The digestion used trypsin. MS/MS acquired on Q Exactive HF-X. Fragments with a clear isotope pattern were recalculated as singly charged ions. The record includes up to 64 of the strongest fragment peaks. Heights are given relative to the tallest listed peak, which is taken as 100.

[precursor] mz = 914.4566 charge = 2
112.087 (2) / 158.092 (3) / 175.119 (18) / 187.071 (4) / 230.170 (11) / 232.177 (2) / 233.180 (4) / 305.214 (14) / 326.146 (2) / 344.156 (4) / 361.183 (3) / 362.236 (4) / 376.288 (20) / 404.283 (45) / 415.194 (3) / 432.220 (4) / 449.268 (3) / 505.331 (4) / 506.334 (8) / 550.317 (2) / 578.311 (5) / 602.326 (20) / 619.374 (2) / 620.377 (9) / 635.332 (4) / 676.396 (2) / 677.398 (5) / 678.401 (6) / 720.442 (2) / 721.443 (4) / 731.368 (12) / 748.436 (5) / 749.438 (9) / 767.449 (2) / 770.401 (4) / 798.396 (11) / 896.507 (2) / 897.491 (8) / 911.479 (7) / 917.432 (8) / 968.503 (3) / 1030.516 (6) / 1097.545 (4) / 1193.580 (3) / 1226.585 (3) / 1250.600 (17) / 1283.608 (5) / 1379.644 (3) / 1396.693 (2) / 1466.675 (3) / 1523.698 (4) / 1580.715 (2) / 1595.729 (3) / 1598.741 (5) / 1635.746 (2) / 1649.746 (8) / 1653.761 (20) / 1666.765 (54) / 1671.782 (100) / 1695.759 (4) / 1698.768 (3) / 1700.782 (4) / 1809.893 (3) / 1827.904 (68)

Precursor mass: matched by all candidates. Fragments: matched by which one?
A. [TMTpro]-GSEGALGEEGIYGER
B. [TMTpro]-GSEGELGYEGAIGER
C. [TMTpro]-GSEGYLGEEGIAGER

C, sequence [TMTpro]-GSEGYLGEEGIAGER.

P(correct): 99%
Peaks accounted for:
1827.904 → precursor
602.326 → y6
175.119 → y1
1250.600 → y12
305.214 → intact tag
731.368 → y7
798.396 → b5
917.432 → y9
911.479 → b6
1030.516 → y10
578.311 → b3
1283.608 → b10
770.401 → a5
1097.545 → b8
432.220 → y4
635.332 → b4
362.236 → b1
344.156 → y3-NH3
1379.644 → y13
361.183 → y3
415.194 → y4-NH3
1193.580 → y11
1226.585 → b9
449.268 → b2
968.503 → b7
1466.675 → y14
158.092 → y1-NH3
550.317 → a3
112.087 → Imm-R-NH3
1396.693 → b11